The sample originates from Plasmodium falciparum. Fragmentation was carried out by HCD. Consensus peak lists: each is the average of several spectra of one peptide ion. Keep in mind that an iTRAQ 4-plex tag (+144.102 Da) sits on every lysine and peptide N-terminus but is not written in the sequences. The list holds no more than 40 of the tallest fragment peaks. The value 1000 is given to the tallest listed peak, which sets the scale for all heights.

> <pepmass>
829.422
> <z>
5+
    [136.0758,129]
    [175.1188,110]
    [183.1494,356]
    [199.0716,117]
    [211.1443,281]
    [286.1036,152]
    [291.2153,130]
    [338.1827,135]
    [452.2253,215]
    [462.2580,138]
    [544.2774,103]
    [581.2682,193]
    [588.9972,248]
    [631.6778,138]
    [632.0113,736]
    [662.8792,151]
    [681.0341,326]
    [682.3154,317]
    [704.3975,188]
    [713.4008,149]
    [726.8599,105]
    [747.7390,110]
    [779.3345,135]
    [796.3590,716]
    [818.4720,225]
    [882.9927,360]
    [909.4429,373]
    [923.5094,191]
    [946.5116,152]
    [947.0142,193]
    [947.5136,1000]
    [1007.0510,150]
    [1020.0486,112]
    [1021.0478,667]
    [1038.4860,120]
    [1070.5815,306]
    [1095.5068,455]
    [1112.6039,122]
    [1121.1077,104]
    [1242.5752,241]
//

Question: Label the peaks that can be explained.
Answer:
imm(Y)	136.0758
y1	175.1188
int. PL-CO	183.1494
int. PL	211.1443
y2	338.1827
y3	452.2253
b5^2	462.2580
int. PLFGE	544.2774
y4	581.2682
b11^3	588.9972
b12^3	632.0113
b7^2	662.8792
b13^3	681.0341
y5	682.3154
b8-H2O^2	704.3975
b8^2	713.4008
y12^2	726.8599
b15^3	747.7390
y6-NH3	779.3345
y6	796.3590
b10^2	818.4720
b11^2	882.9927
y7	909.4429
b5	923.5094
b12^2	947.5136
b13^2	1021.0478
y8	1038.4860
b14^2	1070.5815
y9	1095.5068
b15^2	1121.1077
y10	1242.5752

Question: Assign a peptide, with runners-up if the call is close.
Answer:
  KVEYDEKTPLEEFVTSESFPLFGEINTENYR: 99%

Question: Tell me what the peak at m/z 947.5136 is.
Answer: Identity of m/z 947.5136: b12^2 - the first 12 residues (KVEYDEKTPLEE), charge 2+.

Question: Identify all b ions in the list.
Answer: b5, b7, b8, b10, b11, b12, b13, b14 and b15.

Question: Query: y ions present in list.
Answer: y1, y2, y3, y4, y5, y6, y7, y8, y9, y10 and y12.